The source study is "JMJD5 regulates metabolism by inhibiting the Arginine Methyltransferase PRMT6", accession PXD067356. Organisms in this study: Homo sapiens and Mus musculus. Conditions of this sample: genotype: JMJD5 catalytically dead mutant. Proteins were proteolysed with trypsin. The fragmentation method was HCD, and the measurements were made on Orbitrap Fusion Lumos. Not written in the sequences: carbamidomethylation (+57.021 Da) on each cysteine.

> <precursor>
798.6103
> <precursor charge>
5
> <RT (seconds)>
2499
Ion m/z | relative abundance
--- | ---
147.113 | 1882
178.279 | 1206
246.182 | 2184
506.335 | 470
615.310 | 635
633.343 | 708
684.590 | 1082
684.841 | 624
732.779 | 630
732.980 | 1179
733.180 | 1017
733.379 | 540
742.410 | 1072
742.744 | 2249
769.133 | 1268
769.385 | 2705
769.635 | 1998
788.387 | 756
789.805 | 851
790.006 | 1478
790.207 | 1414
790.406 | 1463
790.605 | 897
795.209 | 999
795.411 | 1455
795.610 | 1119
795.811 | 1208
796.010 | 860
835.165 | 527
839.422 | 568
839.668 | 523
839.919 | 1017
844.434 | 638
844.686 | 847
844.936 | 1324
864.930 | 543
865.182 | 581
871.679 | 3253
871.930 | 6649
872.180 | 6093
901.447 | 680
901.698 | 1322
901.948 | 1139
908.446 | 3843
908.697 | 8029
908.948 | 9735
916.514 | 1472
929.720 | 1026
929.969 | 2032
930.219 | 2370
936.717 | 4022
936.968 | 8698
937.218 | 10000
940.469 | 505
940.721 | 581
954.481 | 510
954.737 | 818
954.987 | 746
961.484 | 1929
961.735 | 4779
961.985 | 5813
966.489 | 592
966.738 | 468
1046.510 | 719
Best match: TLDREERAQYTLMAQAVDRDTNRPLEPPSEFIVK
Probability: 0.60
Also possible: another sequence or form [0.40]
Peak identities: 147.113 (y1), 246.182 (y2), 506.335 (y4), 916.514 (y8), 633.343 (y16^3), 732.779 (y31^5), 615.310 (b5), 839.919 (b14^2), 1046.510 (b18^2), 788.387 (b20^3), 795.209 (parent-17^5), 732.980 (y31^5 13C), 733.180 (y31^5 13C2), 733.379 (y31^5 13C3), 795.411 (parent-17^5 13C), 795.610 (parent-17^5 13C2), 795.811 (parent-17^5 13C3)